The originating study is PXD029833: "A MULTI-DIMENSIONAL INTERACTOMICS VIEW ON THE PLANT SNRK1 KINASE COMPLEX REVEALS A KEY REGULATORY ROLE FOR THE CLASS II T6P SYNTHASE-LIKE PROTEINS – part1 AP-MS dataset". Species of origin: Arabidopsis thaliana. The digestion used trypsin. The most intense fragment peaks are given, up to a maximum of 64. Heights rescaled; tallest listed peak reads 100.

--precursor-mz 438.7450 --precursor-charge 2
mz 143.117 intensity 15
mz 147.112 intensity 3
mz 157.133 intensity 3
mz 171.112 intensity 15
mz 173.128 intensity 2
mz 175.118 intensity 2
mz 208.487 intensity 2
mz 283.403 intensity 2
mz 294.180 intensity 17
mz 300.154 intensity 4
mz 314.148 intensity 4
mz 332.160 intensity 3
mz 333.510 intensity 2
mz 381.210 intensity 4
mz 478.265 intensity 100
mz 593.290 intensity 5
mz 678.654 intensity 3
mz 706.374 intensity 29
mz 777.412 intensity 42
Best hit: VALDPSFK
How sure: high
Not ruled out: -
Modified residues: none
Molecular formula: C41H65N9O12
Calculated mass: 875.4753 Da
Intensity explained: 94%
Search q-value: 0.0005
From protein: Alpha,alpha-trehalose-phosphate synthase [UDP-forming] 5 (TPS5, O23617)
Species: Arabidopsis thaliana
Observed mass: 875.475 Da
Cleavage: one end was not made by the enzyme
Marked peaks: 478.265 is y4, 777.412 is y7, 706.374 is y6, 294.180 is y2, 143.117 is a2, 171.112 is b2, 593.290 is y5, 381.210 is y3, 314.148 is PSF-H2O internal, 300.154 is ALD internal, 332.160 is PSF internal, 147.112 is y1